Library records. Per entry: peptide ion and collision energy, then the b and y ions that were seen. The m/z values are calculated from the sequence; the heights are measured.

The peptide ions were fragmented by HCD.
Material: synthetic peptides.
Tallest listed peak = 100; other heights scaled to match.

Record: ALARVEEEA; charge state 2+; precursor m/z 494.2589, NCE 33
1) 185.128[22] [b2]
2) 219.098[3] [y2]
3) 256.166[2] [b3]
4) 320.692[2] [b6++]
5) 385.214[3] [b7++]
6) 412.267[16] [b4]
7) 511.335[8] [b5]
8) 640.378[53] [b6]
9) 732.352[9] [y6]
10) 769.420[100] [b7]
11) 803.389[64] [y7]
12) 898.463[38] [b8]
13) 916.473[7] [y8]

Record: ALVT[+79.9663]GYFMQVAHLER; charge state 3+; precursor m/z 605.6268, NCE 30
1) 175.119[25] [y1]
2) 185.128[100] [b2]
3) 284.197[12] [b3]
4) 417.246[23] [y3]
5) 492.258[28] [y8++]
6) 554.305[56] [y4]
7) 565.792[43] [y9++]
8) 625.342[74] [y5]
9) 647.324[30] [y10++]
10) 675.835[66] [y11++]
11) 724.410[45] [y6]
12) 852.469[46] [y7]
13) 983.509[44] [y8]
14) 1130.578[23] [y9]

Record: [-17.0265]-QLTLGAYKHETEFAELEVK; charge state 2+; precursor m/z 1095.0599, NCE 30
1) 147.113[21] [y1]
2) 225.123[3] [b2]
3) 246.181[54] [y2]
4) 326.171[22] [b3]
5) 375.224[30] [y3]
6) 439.255[23] [b4]
7) 488.308[41] [y4]
8) 496.277[100] [b5]
9) 562.790[2] [b10++]
10) 567.314[65] [b6]
11) 617.350[18] [y5]
12) 666.328[13] [y11++]
13) 677.836[8] [b12++]
14) 688.388[16] [y6]
15) 730.377[24] [b7]
16) 751.370[11] [b13++]
17) 786.888[21] [b14++]
18) 811.907[17] [y13++]
19) 835.456[16] [y7]
20) 847.425[10] [y14++]
21) 851.410[73] [b15++]
22) 858.472[2] [b8]
23) 875.936[22] [y15++]
24) 907.952[35] [b16++]
25) 932.478[10] [y16++]
26) 964.499[8] [y8]
27) 972.473[71] [b17++]
28) 983.002[9] [y17++]
29) 995.531[4] [b9]
30) 1022.007[23] [b18++]
31) 1065.546[23] [y9]
32) 1124.573[19] [b10]
33) 1194.589[25] [y10]
34) 1225.621[7] [b11]
35) 1331.648[60] [y11]
36) 1354.664[13] [b12]
37) 1459.743[19] [y12]
38) 1501.732[9] [b13]
39) 1572.769[11] [b14]
40) 1622.806[10] [y13]
41) 1701.812[14] [b15]
42) 1750.865[4] [y15]
43) 1814.896[9] [b16]
44) 1943.938[10] [b17]

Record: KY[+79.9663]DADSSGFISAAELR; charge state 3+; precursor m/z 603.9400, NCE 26
1) 175.119[4] [y1]
2) 288.203[8] [y2]
3) 323.680[1] [y6++]
4) 380.222[5] [y7++]
5) 417.246[4] [y3]
6) 452.658[1] [b8++]
7) 488.283[24] [y4]
8) 526.192[8] [b9++]
9) 559.320[26] [y5]
10) 582.734[3] [b10++]
11) 626.250[6] [b11++]
12) 646.352[100] [y6]
13) 673.223[5] [b5]
14) 759.436[28] [y7]
15) 760.255[3] [b6]
16) 847.287[3] [b7]
17) 904.308[38] [b8]
18) 906.504[3] [y8]
19) 963.526[5] [y9]
20) 1051.377[45] [b9]
21) 1164.461[3] [b10]

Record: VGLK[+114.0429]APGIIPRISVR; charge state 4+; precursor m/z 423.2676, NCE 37
1) 157.097[4] [b2]
2) 175.119[23] [y1]
3) 256.663[1] [b4++]
4) 270.181[3] [b3]
5) 274.187[1] [y2]
6) 361.219[3] [y3]
7) 364.232[23] [y6++]
8) 369.905[8] [y10+++]
9) 420.774[17] [y7++]
10) 474.303[7] [y4]
11) 477.316[14] [y8++]
12) 505.827[83] [y9++]
13) 512.319[3] [b4]
14) 554.353[100] [y10++]
15) 583.356[7] [b5]
16) 589.872[30] [y11++]
17) 710.941[4] [y12++]
18) 727.457[6] [y6]
19) 840.541[1] [y7]

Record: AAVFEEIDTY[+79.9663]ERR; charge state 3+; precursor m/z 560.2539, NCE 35
1) 143.081[39] [b2]
2) 175.119[64] [y1]
3) 242.150[12] [b3]
4) 402.674[29] [y5++]
5) 516.729[12] [y7++]
6) 581.250[29] [y8++]
7) 645.772[36] [y9++]
8) 719.306[100] [y10++]
9) 768.840[26] [y11++]
10) 804.340[30] [y5]
11) 919.367[38] [y6]
12) 1032.451[11] [y7]

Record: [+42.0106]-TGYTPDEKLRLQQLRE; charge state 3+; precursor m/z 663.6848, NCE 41
1) 304.162[7] [y2]
2) 364.150[7] [b3]
3) 417.246[5] [y3]
4) 465.198[5] [b4]
5) 471.778[4] [y7++]
6) 528.320[14] [y8++]
7) 545.304[10] [y4]
8) 592.367[61] [y9++]
9) 656.888[95] [y10++]
10) 673.363[12] [y5]
11) 714.402[50] [y11++]
12) 762.928[100] [y12++]
13) 786.447[22] [y6]
14) 813.452[23] [y13++]
15) 894.984[5] [y14++]
16) 923.495[14] [y15++]

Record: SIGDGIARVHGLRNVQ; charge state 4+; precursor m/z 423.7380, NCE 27
1) 147.076[7] [y1]
2) 201.123[17] [b2]
3) 412.230[5] [y7++]
4) 421.586[2] [y11+++]
5) 435.246[7] [b9++]
6) 440.593[24] [y12+++]
7) 478.936[14] [y13+++]
8) 482.936[16] [b14+++]
9) 497.943[100] [y14+++]
10) 516.289[2] [y4]
11) 535.638[5] [y15+++]
12) 539.815[4] [y9++]
13) 575.334[53] [y10++]
14) 629.373[4] [y5]
15) 631.876[9] [y11++]
16) 660.386[64] [y12++]
17) 686.394[16] [y6]
18) 717.900[4] [y13++]
19) 746.411[10] [y14++]
20) 823.453[2] [y7]

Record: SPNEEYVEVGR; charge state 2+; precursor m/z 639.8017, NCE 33
1) 175.119[12] [y1]
2) 185.092[41] [b2]
3) 232.140[30] [y2]
4) 299.135[12] [b3]
5) 331.209[41] [y3]
6) 428.178[24] [b4]
7) 460.251[56] [y4]
8) 557.220[16] [b5]
9) 559.320[64] [y5]
10) 596.286[42] [y10++]
11) 720.284[4] [b6]
12) 722.383[100] [y6]
13) 819.352[2] [b7]
14) 851.426[71] [y7]
15) 980.468[52] [y8]
16) 1094.511[58] [y9]
17) 1104.484[1] [b10]

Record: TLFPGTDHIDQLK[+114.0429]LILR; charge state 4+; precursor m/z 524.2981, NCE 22
1) 175.119[1] [y1]
2) 215.139[21] [b2]
3) 288.203[2] [y2]
4) 362.207[5] [b3]
5) 378.758[2] [y5++]
6) 401.287[2] [y3]
7) 514.371[6] [y4]
8) 527.607[1] [b13+++]
9) 578.328[39] [y14+++]
10) 627.351[100] [y15+++]
11) 756.509[1] [y5]
12) 818.462[2] [y13++]
13) 866.989[3] [y14++]